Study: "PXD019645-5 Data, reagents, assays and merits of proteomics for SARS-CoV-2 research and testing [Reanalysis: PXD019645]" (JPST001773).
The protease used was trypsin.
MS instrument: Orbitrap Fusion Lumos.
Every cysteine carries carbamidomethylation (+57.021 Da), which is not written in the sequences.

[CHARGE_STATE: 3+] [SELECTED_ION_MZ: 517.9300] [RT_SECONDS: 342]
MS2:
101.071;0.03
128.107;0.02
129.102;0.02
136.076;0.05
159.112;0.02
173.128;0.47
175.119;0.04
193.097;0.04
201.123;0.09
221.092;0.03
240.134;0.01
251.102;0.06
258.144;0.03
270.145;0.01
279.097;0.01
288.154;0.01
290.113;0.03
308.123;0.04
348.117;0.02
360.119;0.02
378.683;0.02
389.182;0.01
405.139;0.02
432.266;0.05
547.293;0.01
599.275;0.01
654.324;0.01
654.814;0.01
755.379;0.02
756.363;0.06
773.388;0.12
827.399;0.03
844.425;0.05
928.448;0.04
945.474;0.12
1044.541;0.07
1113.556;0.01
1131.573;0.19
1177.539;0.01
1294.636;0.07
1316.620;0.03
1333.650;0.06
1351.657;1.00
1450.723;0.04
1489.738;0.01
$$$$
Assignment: TVGYTVTGPEDTRR 0.99
Modifications: none
Elemental formula: C65H106N20O24
Explained intensity: 78%
Residues whose order the peaks leave open: T5-G8, P9-E10, T12-R13
Explained peaks: y12+ at 1351.657, a2+ at 173.128, y10+ at 1131.573, y6+ at 773.388, b2+ at 201.123, y11+ at 1294.636, y6-NH3+ at 756.363, y12-H2O+ at 1333.650, immonium Y at 136.076, y3+ at 432.266, y1+ at 175.119, int GY-CO at 193.097, y13+ at 1450.723, b3+ at 258.144, int GY at 221.092, y6-NH3++ at 378.683, y6-H2O+ at 755.379, y4+ at 547.293, b3-H2O+ at 240.134, int PEDTR at 599.275, y10-H2O+ at 1113.556